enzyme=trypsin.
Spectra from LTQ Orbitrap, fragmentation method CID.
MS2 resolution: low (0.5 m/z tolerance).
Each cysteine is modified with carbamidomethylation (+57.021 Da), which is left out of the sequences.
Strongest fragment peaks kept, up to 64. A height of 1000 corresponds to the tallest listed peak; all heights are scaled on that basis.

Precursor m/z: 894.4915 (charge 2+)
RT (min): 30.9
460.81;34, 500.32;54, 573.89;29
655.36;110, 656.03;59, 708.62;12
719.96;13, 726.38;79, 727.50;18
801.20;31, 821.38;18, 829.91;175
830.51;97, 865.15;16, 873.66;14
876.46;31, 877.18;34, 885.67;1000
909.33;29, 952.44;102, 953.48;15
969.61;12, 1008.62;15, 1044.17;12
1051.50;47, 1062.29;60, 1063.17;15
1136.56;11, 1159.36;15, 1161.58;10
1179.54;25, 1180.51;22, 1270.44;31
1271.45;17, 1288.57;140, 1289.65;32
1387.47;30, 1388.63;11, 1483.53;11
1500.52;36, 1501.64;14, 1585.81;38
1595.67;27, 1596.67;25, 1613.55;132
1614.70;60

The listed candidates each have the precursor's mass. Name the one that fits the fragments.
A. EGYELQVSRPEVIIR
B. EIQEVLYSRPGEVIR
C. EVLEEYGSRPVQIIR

Selected: A, EGYELQVSRPEVIIR.

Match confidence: near certain
Fragment matches: 500.32 -> y4 | 726.38 -> y6 +PE | 655.36 -> y11^2+ | 829.91 -> y14^2+ +GYE | 1062.29 -> b9 | 1159.36 -> b10 +P | 1288.57 -> b11 +E | 1387.47 -> b12 +V | 1500.52 -> b13 +I | 1613.55 -> b14 +I | 952.44 -> y8-17 | 1051.50 -> y9-17 | 1179.54 -> y10-17 | 460.81 -> b4-18 | 573.89 -> b5-18 | 1270.44 -> b11-18 | 1595.67 -> b14-18 | 1585.81 -> a14 | 885.67 -> precursor-18^2+ | 727.50 -> y6 M+1 | 953.48 -> y8-17 M+1 | 1063.17 -> b9 M+1 | 1180.51 -> y10-17 M+1 | 1289.65 -> b11 M+1 | 1388.63 -> b12 M+1 | 1501.64 -> b13 M+1 | 1614.70 -> b14 M+1